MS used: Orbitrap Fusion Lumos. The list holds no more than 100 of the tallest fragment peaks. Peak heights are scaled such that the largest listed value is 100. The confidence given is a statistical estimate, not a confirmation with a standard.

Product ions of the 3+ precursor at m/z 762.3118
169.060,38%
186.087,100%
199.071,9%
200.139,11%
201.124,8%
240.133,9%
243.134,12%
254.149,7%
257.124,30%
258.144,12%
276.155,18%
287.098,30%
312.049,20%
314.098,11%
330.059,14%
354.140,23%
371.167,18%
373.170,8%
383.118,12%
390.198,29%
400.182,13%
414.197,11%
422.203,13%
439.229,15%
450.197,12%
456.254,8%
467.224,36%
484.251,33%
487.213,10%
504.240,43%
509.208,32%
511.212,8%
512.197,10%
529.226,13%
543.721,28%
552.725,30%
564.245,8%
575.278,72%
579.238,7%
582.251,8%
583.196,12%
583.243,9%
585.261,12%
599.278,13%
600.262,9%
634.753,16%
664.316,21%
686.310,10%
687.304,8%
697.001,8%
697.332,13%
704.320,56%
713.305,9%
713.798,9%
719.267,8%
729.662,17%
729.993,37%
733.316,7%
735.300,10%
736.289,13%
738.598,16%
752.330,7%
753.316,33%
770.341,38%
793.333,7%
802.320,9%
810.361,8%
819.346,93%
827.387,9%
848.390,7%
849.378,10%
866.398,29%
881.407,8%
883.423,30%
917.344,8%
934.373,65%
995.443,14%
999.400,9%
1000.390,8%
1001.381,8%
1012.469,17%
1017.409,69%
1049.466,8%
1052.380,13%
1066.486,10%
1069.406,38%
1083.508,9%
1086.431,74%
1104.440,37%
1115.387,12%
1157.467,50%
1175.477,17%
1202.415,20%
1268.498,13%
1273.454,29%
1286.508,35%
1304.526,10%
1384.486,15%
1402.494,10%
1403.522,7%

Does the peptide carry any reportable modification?
Yes, it is modified: phosphorylation on T13.

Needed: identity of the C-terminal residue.
K = lysine.

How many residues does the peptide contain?
It contains 21 residues.

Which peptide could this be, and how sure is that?
GQANIDGNIEAST[Phospho]DDEANNEK (98%)

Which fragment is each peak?
186.087: b2
819.346: y7
575.278: y5
1017.409: y9-H3PO4
934.373: y8
704.320: y6
504.240: y4
169.060: b2-NH3
770.341: b8
1104.440: y10-H3PO4
467.224: b5-NH3
484.251: b5
753.316: b8-NH3
509.208: y9-H3PO4^2
257.124: b3
287.098: DGN internal
552.725: y10-H3PO4^2
883.423: b9
1273.454: y11
390.198: y3
866.398: b9-NH3
354.140: b4-NH3
1202.415: y10
371.167: b4
276.155: y2
1012.469: b10
1175.477: y11-H3PO4
1384.486: y12-H2O
995.443: b10-NH3
599.278: b6
400.182: NIDG internal
1115.387: y9
258.144: y2-H2O
243.134: IE internal
414.197: ANID internal
1402.494: y12
1066.486: b11-NH3
1304.526: y12-H3PO4
487.213: y4-NH3
686.310: y6-H2O
1083.508: b11
802.320: y7-NH3
582.251: b6-NH3
687.304: y6-H2O isotope
373.170: y3-NH3
456.254: a5
917.344: y8-NH3
752.330: b8-H2O

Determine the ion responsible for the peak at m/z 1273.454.
m/z 1273.454 is identified as y11, representing the last 11 residues (ASTDDEANNEK), charge 1+.

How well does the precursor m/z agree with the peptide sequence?
The theoretical m/z is 762.3116, which gives an error of +0.3 ppm.

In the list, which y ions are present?
y2, y3, y4, y5, y6, y7, y8, y9, y10, y11 and y12.